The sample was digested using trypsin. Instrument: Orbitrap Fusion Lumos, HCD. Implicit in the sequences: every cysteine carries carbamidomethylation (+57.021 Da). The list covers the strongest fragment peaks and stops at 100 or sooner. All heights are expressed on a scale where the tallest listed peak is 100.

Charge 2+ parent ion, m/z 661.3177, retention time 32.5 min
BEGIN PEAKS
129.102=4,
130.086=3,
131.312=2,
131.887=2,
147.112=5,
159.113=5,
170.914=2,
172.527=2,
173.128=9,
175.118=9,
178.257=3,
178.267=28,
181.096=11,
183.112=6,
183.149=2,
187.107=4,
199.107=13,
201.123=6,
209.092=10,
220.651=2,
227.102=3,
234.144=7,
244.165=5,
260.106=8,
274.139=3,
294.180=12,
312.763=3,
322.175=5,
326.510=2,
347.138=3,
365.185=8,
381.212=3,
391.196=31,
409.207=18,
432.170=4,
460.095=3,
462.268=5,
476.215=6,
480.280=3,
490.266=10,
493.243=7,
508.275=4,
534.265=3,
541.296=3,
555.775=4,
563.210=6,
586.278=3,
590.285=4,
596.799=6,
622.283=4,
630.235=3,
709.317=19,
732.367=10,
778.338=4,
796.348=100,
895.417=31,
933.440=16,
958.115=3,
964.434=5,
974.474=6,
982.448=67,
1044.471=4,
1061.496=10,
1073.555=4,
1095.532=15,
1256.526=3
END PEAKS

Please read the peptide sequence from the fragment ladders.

At charge 2+, a precursor m/z of 661.3177 gives a neutral mass of 1320.621 Da.

The y series goes from the C-terminus, and its starting value is water plus a proton (19.018):
y1 147.112: +128.094 = K
y2 234.144: +87.032 = S
y3 365.185: +131.041 = M
y4 493.243: +128.058 = Q
y5 622.283: +129.040 = E
y6 709.317: +87.034 = S
y7 796.348: +87.031 = S
y8 895.417: +99.069 = V
y9 982.448: +87.031 = S
y10 1095.532: +113.084 = L/I
Spacing between the final y ion and MH+: 226.10 = a gap (could be E + P, in either order)

Result: (226.10 Da)LSVSSEQMSK, incomplete where a mass is shown. L stands for leucine or isoleucine, which have the same mass.

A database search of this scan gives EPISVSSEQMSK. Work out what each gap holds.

EP weighs 226.095, for the gap of 226.10.
The peptide's calculated mass is 1320.623 Da.

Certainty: 0.99
Labelled peaks:
129.102: y1-H2O
130.086: y1-NH3
147.112: y1
159.113: int SV-CO
173.128: int IS-CO
183.112: int IS-H2O
187.107: int SV
199.107: a2
201.123: int IS
209.092: b2-H2O
227.102: b2
234.144: y2
260.106: int QM
274.139: int SVS
322.175: b3-H2O
347.138: int QMS
365.185: y3
409.207: b4-H2O
432.170: int SSEQ
476.215: y4-NH3
493.243: y4
508.275: b5-H2O
596.799: y11++
622.283: y5
709.317: y6
778.338: y7-H2O
796.348: y7
895.417: y8
964.434: y9-H2O
982.448: y9
1095.532: y10